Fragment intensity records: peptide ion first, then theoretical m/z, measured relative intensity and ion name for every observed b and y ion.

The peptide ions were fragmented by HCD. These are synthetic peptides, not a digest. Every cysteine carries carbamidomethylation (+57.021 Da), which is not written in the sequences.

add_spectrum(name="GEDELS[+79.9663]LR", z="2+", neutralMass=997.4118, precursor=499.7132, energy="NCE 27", peaks={175.119: (21, "y1"), 187.071: (99, "b2"), 288.203: (24, "y2"), 302.098: (40, "b3"), 406.681: (4, "y6 2+"), 431.141: (9, "b4"), 455.201: (38, "y3"), 544.225: (3, "b5"), 568.285: (23, "y4"), 697.328: (13, "y5"), 812.355: (100, "y6")})

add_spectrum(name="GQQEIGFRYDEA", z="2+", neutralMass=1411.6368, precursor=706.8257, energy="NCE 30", peaks={186.087: (39, "b2"), 314.146: (18, "b3"), 443.188: (20, "b4"), 653.289: (14, "y5"), 800.357: (14, "y6"), 857.379: (100, "y7"), 916.464: (6, "b8"), 970.463: (53, "y8"), 1099.505: (36, "y9"), 1194.554: (5, "b10"), 1227.564: (33, "y10")})

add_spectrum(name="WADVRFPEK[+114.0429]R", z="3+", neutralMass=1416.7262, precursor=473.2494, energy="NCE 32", peaks={175.119: (4, "y1"), 258.124: (1, "b2"), 417.257: (12, "y2"), 473.764: (4, "y6 2+"), 523.299: (100, "y7 2+"), 546.299: (1, "y3"), 580.812: (36, "y8 2+"), 616.331: (71, "y9 2+"), 643.352: (7, "y4"), 790.421: (5, "y5")})

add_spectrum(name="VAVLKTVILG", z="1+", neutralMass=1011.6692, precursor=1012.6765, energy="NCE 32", peaks={171.113: (15, "b2"), 270.181: (87, "b3"), 383.265: (34, "b4"), 511.360: (39, "b5"), 612.408: (100, "b6"), 630.419: (13, "y6"), 711.476: (42, "b7"), 824.560: (51, "b8"), 937.644: (30, "b9")})

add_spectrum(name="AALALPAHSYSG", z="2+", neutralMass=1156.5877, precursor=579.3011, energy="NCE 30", peaks={143.081: (15, "b2"), 163.071: (11, "y2"), 256.166: (67, "b3"), 327.203: (65, "b4"), 359.661: (5, "y7 2+"), 413.167: (1, "y4"), 416.203: (6, "y8 2+"), 440.287: (8, "b5"), 508.264: (2, "y10 2+"), 550.226: (17, "y5"), 621.263: (5, "y6"), 718.315: (100, "y7"), 831.400: (40, "y8"), 902.437: (25, "y9"), 995.531: (3, "b10"), 1015.521: (7, "y10")})

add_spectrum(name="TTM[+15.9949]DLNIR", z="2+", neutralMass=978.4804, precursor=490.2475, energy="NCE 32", peaks={203.103: (27, "b2"), 288.203: (9, "y2"), 389.200: (11, "y6 2+"), 402.246: (31, "y3"), 439.724: (18, "y7 2+"), 465.165: (2, "b4"), 515.330: (52, "y4"), 630.357: (100, "y5"), 777.392: (69, "y6"), 878.440: (7, "y7")})

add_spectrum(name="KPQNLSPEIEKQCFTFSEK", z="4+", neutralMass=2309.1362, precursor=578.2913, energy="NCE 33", peaks={147.113: (19, "y1"), 226.155: (7, "b2"), 234.632: (2, "b4 2+"), 276.155: (8, "y2"), 291.174: (5, "b5 2+"), 334.690: (16, "b6 2+"), 354.214: (4, "b3"), 363.187: (27, "y3"), 468.257: (62, "b4"), 510.256: (23, "y4"), 518.264: (2, "b13 3+"), 523.734: (2, "y8 2+"), 548.264: (64, "y13 3+"), 581.341: (86, "b5"), 587.782: (23, "y9 2+"), 611.304: (25, "y5"), 652.303: (21, "y10 2+"), 668.373: (74, "b6"), 696.878: (2, "b12 2+"), 708.845: (49, "y11 2+"), 758.372: (16, "y6"), 773.366: (33, "y12 2+"), 776.893: (4, "b13 2+"), 821.893: (100, "y13 2+"), 865.409: (5, "y14 2+"), 894.468: (12, "b8"), 900.951: (2, "b15 2+"), 918.403: (27, "y7"), 1046.461: (23, "y8"), 1174.556: (15, "y9"), 1303.599: (11, "y10"), 1416.683: (5, "y11")})

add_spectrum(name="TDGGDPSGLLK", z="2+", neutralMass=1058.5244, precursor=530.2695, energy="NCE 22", peaks={147.113: (7, "y1"), 217.082: (84, "b2"), 260.197: (11, "y2"), 274.103: (9, "b3"), 307.697: (2, "y6 2+"), 331.125: (5, "b4"), 422.232: (3, "y9 2+"), 430.302: (2, "y4"), 446.152: (31, "b5"), 479.746: (7, "y10 2+"), 517.334: (2, "y5"), 614.387: (77, "y6"), 729.414: (12, "y7"), 786.436: (11, "y8"), 800.342: (5, "b9"), 843.457: (100, "y9"), 913.426: (3, "b10"), 958.484: (11, "y10")})

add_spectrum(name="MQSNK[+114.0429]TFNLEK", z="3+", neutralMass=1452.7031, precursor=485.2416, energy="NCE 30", peaks={147.113: (38, "y1"), 260.106: (51, "b2"), 276.155: (31, "y2"), 325.679: (2, "y5 2+"), 347.138: (8, "b3"), 352.163: (7, "b5 2+"), 376.203: (3, "y6 2+"), 389.239: (30, "y3"), 402.687: (2, "b6 2+"), 461.181: (9, "b4"), 497.272: (13, "y7 2+"), 503.282: (57, "y4"), 554.293: (7, "y8 2+"), 597.809: (16, "y9 2+"), 650.351: (100, "y5"), 661.839: (6, "y10 2+"), 703.319: (3, "b5"), 751.398: (90, "y6"), 804.367: (3, "b6"), 993.536: (9, "y7"), 1107.579: (2, "y8"), 1194.611: (2, "y9")})

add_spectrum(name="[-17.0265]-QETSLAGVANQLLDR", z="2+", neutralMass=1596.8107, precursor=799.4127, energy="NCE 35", peaks={175.119: (35, "y1"), 241.082: (10, "b2"), 290.146: (15, "y2"), 342.130: (20, "b3"), 403.230: (14, "y3"), 429.162: (35, "b4"), 516.314: (12, "y4"), 542.246: (20, "b5"), 613.283: (19, "b6"), 644.373: (8, "y5"), 670.304: (15, "b7"), 758.416: (24, "y6"), 769.373: (2, "b8"), 829.453: (83, "y7"), 840.410: (3, "b9"), 928.521: (17, "y8"), 985.543: (100, "y9"), 1056.580: (71, "y10"), 1082.511: (2, "b11"), 1169.664: (5, "y11"), 1256.696: (1, "y12")})

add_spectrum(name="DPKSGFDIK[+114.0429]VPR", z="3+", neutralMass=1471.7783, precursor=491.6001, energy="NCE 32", peaks={175.119: (22, "y1"), 186.124: (2, "y3 2+"), 213.087: (5, "b2"), 272.172: (96, "y2"), 307.193: (16, "y4 2+"), 316.656: (9, "b6 2+"), 341.182: (7, "b3"), 363.735: (22, "y5 2+"), 371.240: (100, "y3"), 374.169: (8, "b7 2+"), 421.248: (2, "y6 2+"), 428.214: (3, "b4"), 485.235: (5, "b5"), 551.780: (1, "b9 2+"), 566.809: (2, "y9 2+"), 613.378: (90, "y4"), 630.857: (7, "y10 2+"), 632.304: (52, "b6"), 679.383: (1, "y11 2+"), 726.462: (9, "y5"), 747.331: (21, "b7"), 841.489: (5, "y6"), 860.415: (8, "b8"), 1132.611: (1, "y9")})

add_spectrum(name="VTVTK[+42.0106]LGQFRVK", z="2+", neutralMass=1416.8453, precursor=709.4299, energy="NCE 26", peaks={147.113: (19, "y1"), 201.123: (24, "b2"), 246.181: (9, "y2"), 371.229: (6, "b7 2+"), 401.239: (9, "b4"), 402.282: (12, "y3"), 509.314: (12, "y8 2+"), 549.351: (18, "y4"), 559.838: (66, "y9 2+"), 571.345: (14, "b5"), 586.843: (9, "b10 2+"), 609.372: (79, "y10 2+"), 636.377: (6, "b11 2+"), 659.896: (48, "y11 2+"), 677.409: (19, "y5"), 684.429: (8, "b6"), 734.431: (100, "y6"), 847.515: (75, "y7"), 869.509: (4, "b8"), 1016.578: (2, "b9"), 1017.620: (31, "y8"), 1118.668: (58, "y9"), 1172.679: (8, "b10"), 1217.736: (23, "y10"), 1271.747: (9, "b11")})

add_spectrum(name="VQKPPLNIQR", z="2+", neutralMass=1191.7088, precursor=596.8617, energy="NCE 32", peaks={175.119: (5, "y1"), 228.134: (18, "b2"), 303.178: (1, "y2"), 370.724: (3, "y6 2+"), 419.251: (30, "y7 2+"), 453.282: (2, "b4"), 483.298: (9, "y8 2+"), 530.305: (2, "y4"), 643.389: (2, "y5"), 740.441: (18, "y6"), 777.462: (1, "b7"), 837.494: (100, "y7"), 965.589: (17, "y8")})